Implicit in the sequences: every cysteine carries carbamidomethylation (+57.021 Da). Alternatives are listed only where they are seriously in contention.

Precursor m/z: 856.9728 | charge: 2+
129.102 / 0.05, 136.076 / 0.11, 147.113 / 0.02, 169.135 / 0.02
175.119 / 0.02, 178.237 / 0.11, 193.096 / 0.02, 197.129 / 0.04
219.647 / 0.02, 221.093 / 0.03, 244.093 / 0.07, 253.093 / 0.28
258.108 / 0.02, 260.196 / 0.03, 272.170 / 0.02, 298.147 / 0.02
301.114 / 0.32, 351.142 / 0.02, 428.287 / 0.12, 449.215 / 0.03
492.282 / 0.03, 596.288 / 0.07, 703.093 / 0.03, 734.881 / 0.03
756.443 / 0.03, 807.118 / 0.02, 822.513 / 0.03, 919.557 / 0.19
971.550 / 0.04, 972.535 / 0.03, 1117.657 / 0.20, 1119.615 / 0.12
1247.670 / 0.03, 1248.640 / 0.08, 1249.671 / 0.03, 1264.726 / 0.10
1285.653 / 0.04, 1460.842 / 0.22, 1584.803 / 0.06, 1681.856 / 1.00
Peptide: HDPVFPTPPTPVPALK (prob. 0.99)
PTMs: none; Chemical formula: C82H125N19O21; Monoisotopic mass: 1711.9297 Da; Explained intensity: 37%; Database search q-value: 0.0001; Taxon: Trichoplusia ni; Neutral mass: 1711.931 Da
Annotation: y1-H2O at 129.102 | y1 at 147.113 | b2 at 253.093 | y2 at 260.196 | y4 at 428.287 | b4 at 449.215 | internal PPTPV at 492.282 | b5 at 596.288 | y8 at 822.513 | y9 at 919.557 | y11 at 1117.657 | y12 at 1264.726 | b12 at 1285.653 | y14 at 1460.842

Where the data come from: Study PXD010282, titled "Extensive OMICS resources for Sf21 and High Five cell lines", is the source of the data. The study covers Spodoptera frugiperda and Trichoplusia ni. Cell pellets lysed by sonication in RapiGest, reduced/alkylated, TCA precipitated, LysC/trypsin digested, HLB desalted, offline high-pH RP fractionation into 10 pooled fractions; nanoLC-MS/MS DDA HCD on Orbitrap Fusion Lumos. Sample conditions: strain: High Five; material: cells; extract: tryptic peptides, high pH reversed-phase prefractionated; method: MaxQuant Andromeda peak list, HCD FTMS. The protease used was trypsin. Where isotope peaks gave a fragment's charge, it was converted to its singly charged m/z.